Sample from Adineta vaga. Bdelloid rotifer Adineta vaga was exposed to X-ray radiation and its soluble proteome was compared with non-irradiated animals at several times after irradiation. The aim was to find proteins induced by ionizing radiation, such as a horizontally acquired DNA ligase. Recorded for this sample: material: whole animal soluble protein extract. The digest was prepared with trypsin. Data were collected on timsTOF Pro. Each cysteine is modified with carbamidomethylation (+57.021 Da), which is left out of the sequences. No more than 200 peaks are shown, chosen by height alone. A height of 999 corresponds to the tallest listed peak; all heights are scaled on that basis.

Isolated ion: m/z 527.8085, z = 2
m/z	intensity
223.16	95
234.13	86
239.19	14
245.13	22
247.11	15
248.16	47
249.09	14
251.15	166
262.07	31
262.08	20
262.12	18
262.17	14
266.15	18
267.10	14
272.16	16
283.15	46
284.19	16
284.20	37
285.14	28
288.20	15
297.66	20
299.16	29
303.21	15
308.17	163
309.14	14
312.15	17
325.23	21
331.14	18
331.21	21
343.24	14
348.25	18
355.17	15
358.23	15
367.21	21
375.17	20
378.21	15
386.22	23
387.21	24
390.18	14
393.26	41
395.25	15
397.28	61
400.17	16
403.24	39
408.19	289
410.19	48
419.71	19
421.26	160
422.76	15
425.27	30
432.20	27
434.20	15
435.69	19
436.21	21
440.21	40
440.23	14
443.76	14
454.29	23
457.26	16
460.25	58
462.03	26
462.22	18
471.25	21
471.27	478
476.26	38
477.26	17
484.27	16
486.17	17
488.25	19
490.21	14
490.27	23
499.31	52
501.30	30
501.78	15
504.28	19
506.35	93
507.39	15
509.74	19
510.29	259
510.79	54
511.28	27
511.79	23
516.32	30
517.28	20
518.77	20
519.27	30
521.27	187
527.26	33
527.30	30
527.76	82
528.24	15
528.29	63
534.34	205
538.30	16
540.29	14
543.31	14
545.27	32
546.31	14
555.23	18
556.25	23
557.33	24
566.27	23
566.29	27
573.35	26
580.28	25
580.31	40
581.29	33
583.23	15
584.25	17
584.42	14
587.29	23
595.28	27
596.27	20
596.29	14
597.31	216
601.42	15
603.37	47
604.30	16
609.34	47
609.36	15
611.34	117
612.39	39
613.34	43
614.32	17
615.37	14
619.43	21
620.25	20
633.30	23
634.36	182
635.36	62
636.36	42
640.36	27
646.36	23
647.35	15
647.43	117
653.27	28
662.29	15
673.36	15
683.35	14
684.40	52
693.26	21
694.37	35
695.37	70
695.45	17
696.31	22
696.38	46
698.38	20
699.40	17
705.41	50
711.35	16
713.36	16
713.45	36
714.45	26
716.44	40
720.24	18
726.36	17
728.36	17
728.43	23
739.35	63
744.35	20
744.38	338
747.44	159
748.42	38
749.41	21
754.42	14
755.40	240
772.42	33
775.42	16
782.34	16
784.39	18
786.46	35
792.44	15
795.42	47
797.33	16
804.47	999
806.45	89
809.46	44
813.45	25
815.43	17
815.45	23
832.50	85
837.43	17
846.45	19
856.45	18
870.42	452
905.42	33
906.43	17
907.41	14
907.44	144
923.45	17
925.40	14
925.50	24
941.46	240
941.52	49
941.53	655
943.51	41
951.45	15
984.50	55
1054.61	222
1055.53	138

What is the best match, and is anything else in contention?
LHGILICTK (firm)

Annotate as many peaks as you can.
804.47 [y7] | 471.27 [y8++] | 408.19 [y3] | 1054.61 [parent] | 534.34 [b5] | 521.27 [y4] | 634.36 [y5] | 251.15 [b2] | 308.17 [b3] | 421.26 [b4] | 747.44 [y6] | 647.43 [b6] | 223.16 [a2] | 506.35 [a5] | 635.36 [y5 13C] | 397.28 [internal-GILI] | 941.52 [y8] | 248.16 [y2] | 636.36 [y5 13C2] | 393.26 [a4] | 403.24 [b4-H2O] | 284.20 [internal-GIL] | 786.46 [y7-H2O] | 387.21 [internal-LIC] | 619.43 [a6] | 375.17 [internal-ICT] | 390.18 [y3-H2O]
Further peaks fit a co-eluting peptide: FYFHEGVR (2+, m/z 527.76): 331.21 [y3] | 597.31 [y5] | 744.38 [y6] | 907.44 [y7]